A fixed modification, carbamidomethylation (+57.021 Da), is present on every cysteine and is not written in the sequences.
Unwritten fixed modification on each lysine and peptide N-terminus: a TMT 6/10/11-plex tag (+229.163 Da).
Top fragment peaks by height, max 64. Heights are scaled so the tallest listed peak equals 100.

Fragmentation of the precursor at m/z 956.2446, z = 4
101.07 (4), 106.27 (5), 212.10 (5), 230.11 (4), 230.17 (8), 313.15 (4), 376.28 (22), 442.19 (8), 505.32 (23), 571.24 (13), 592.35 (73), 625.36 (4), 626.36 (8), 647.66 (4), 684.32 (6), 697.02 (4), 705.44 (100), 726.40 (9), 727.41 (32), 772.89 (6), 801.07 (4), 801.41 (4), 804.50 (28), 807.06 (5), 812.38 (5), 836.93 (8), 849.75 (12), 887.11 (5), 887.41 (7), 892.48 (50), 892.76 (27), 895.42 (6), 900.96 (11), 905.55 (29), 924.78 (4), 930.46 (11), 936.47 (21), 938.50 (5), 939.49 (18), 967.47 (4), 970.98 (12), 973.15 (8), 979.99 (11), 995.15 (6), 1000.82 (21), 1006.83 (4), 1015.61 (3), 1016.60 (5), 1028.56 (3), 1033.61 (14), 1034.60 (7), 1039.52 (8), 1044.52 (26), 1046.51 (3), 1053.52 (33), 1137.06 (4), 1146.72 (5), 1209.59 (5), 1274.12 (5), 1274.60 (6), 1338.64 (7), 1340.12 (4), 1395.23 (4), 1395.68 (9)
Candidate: SQVEQLNHQNHQQASFPSQEELQTVISEK
ID confidence: high
Mods: only the fixed ones
Protein match: Kinectin 1 (Ktn1, A0A8I6A4W2)
Organism: Rattus norvegicus
Neutral mass: 3820.949 Da
Stretches of unproven order: S1-N7, H8-H11, P17-Q19
Fragment assignments: 376.28 (y1), 505.32 (y2), 592.35 (y3), 705.44 (y4), 804.50 (y5), 905.55 (y6), 1033.61 (y7), 1028.56 (b7), 772.89 (b11^2), 836.93 (b12^2), 900.96 (b13^2), 936.47 (b14^2), 979.99 (b15^2), 1053.52 (b16^2), 1209.59 (b19^2), 1274.12 (b20^2), 849.75 (b20^3), 1338.64 (b21^2), 892.76 (b21^3), 930.46 (b22^3), 973.15 (b23^3), 1006.83 (b24^3), 1015.61 (y7-18), 970.98 (b15-18^2), 1044.52 (b16-18^2), 212.10 (internal QT-18), 230.11 (internal QT), 313.15 (internal PSQ), 442.19 (internal PSQE), 571.24 (internal PSQEE), 684.32 (internal PSQEEL), 101.07 (immonium Q), 230.17 (cleaved tag)

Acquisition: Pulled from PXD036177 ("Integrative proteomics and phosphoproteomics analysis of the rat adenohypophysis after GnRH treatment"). The sample analysed here came from Rattus norvegicus. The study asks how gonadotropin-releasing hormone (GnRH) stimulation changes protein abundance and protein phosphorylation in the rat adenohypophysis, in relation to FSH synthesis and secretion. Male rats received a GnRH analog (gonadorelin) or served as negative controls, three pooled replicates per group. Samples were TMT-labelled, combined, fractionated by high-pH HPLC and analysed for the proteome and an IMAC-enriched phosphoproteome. The sample: material: adenohypophysis; multiplexed conditions: negative control and GnRH (gonadorelin) treated. Proteins were digested with trypsin. Instrument and fragmentation method: Q Exactive HF, HCD.